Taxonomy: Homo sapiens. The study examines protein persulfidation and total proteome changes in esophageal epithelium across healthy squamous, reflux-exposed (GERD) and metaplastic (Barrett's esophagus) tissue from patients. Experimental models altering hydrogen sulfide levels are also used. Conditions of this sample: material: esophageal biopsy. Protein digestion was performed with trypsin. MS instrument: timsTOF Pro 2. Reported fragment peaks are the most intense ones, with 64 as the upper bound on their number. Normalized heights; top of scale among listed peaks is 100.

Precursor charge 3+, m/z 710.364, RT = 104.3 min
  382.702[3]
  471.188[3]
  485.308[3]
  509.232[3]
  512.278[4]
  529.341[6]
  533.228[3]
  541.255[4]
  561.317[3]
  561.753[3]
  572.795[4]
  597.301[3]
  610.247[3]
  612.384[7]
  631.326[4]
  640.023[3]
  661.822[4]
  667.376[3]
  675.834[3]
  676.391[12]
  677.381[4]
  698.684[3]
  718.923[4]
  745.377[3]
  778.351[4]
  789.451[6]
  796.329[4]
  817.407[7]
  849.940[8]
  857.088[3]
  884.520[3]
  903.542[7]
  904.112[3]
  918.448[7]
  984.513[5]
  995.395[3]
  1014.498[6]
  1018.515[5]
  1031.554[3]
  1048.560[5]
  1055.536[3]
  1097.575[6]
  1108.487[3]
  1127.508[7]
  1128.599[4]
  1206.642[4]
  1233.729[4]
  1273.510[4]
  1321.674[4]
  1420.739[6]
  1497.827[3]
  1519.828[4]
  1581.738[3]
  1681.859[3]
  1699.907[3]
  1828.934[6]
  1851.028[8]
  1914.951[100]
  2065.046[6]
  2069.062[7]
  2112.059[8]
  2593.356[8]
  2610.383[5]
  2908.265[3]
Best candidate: TLSEDSYKDSTLIM[Oxidation]QLLR
Probability correct: 60%
Also possible: n/a
Neutral mass: 2128.070 Da
Annotation:
529.341	y4
676.391	y5
789.451	y6
667.376	y11^2
849.940	y14^2
1914.951	y16
796.329	b7
612.384	y5-CH4SO
1681.859	y14-NH3
1108.487	b10-H2O
661.822	b12-H2O^2